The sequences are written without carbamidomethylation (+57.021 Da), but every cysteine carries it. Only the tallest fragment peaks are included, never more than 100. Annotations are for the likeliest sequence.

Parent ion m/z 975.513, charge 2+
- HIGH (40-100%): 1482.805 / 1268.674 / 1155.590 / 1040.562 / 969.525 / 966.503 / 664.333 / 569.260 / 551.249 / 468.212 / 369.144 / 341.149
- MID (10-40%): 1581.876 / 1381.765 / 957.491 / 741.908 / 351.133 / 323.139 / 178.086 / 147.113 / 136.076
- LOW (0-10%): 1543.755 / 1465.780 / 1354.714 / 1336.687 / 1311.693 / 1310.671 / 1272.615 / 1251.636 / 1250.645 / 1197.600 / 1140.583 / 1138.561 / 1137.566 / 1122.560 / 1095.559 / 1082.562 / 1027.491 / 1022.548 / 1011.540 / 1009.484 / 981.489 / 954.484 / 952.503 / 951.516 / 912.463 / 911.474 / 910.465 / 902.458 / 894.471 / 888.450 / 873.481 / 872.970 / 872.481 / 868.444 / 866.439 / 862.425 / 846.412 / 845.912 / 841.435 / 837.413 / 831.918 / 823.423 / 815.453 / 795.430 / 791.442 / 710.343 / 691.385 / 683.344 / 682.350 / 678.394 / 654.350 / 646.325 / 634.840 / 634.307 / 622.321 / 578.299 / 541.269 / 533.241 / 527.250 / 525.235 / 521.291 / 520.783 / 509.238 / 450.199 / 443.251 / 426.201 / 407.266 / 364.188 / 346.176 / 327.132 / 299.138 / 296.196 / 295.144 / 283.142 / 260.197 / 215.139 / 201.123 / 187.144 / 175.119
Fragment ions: 147.113 y1 +K, 260.197 y2 +I, 407.266 y3 +F, 678.394 y5 +RD, 815.453 y6 +H, 872.481 y7 +G, 969.525 y8 +P, 1040.562 y9 +A, 520.783 y9 2+, 1155.590 y10 +D, 578.299 y10 2+, 1268.674 y11 +I, 634.840 y11 2+, 1381.765 y12 +I, 691.385 y12 2+, 1482.805 y13 +T, 741.908 y13 2+, 1581.876 y14 +V, 791.442 y14 2+, 872.970 y15 2+ +Y, 369.144 b2 +(+42.01)-YY, 468.212 b3 +V, 569.260 b4 +T, 682.350 b5 +I, 795.430 b6 +I, 910.465 b7 +D, 981.489 b8 +A, 1272.615 b11 +PGH, 1543.755 b13 +RD, 845.912 b14 2+ +F, 902.458 b15 2+ +I, 951.516 y8-H2O, 952.503 y8-NH3, 1022.548 y9-H2O, 1138.561 y10-NH3, 1251.636 y11-NH3, 1465.780 y13-NH3, 351.133 b2-H2O, 450.199 b3-H2O, 551.249 b4-H2O, 664.333 b5-H2O, 178.086 a1, 341.149 a2, 541.269 a4, 654.350 a5, 966.503 precursor-H2O 2+, 187.144 int(TI-CO), 201.123 int(VT), 215.139 int(TI), 346.176 int(YVT-H2O), 364.188 int(YVT), 443.251 int(TIID), 136.076 imm(Y), 846.412 b14 2+ isotope, 873.481 y7 isotope, 911.474 b7 isotope
Top hit: (+42.01)-YYVTIIDAPGHRDFIK
Reliability: 0.90
Other contenders: none found
PTMs: acetylation on the N-terminus
Molecular formula: C92H136N22O25
Monoisotopic mass: 1949.0047 Da
Explained intensity: 84%
Backbone bonds with an ion: 14 of 15
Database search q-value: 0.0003
Source protein: Elongation factor 1-alpha 1 (Eef1a1, P10126)
Position in protein: 85-100
Observed mass: 1949.011 Da
Order not fixed by the main ion series: R12-D13

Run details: Sample: Mus musculus. Conditions of this sample: strain: C57BL/6; material: jejunum enterocytes. The proteins underwent trypsin digestion. For these spectra the fragmentation method was HCD.